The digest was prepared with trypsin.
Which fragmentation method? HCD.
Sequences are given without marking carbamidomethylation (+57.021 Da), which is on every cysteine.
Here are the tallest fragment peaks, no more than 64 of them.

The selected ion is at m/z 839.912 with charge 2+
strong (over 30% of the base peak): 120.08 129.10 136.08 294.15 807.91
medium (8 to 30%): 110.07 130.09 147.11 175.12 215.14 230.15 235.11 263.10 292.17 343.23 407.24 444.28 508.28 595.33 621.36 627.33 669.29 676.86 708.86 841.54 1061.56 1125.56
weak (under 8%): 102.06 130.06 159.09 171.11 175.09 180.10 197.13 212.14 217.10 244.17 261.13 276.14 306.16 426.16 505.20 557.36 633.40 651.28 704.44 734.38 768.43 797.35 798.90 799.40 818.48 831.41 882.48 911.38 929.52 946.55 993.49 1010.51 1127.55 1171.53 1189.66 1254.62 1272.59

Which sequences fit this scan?
FDYKDQNFLTLM[+15.9949]K
Certainty: 99%

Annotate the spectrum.
- F immonium, 120.08
- y1-H2O, 129.10
- y1-NH3, 130.09
- Y immonium, 136.08
- y1, 147.11
- int. LT-H2O, 197.13
- int. LT, 215.14
- y2-CH4SO, 230.15
- a2, 235.11
- int. LM[+15.9949], 261.13
- b2, 263.10
- y2-H2O, 276.14
- int. YK, 292.17
- y2, 294.15
- y3-CH4SO, 343.23
- y3, 407.24
- b3, 426.16
- y4-CH4SO, 444.28
- int. DQNF, 505.20
- y4, 508.28
- y5-CH4SO, 557.36
- y10-CH4SO++, 595.33
- y5, 621.36
- y10++, 627.33
- b5-H2O, 651.28
- b5, 669.29
- y11-CH4SO++, 676.86
- y11++, 708.86
- y6, 768.43
- b6, 797.35
- parent-CH4SO++, 807.91
- y7-CH4SO, 818.48
- y7, 882.48
- b7, 911.38
- y9-CH4SO, 1061.56
- y9, 1125.56
- b9, 1171.53
- y10-CH4SO, 1189.66
- b10, 1272.59

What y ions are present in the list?
y1, y2, y3, y4, y5, y6, y7, y9, y10 and y11.

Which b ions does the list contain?
b2, b3, b5, b6, b7, b9 and b10.

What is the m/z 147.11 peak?
Assignment for m/z 147.11: y1, i.e. the last residue (K), charge 1+.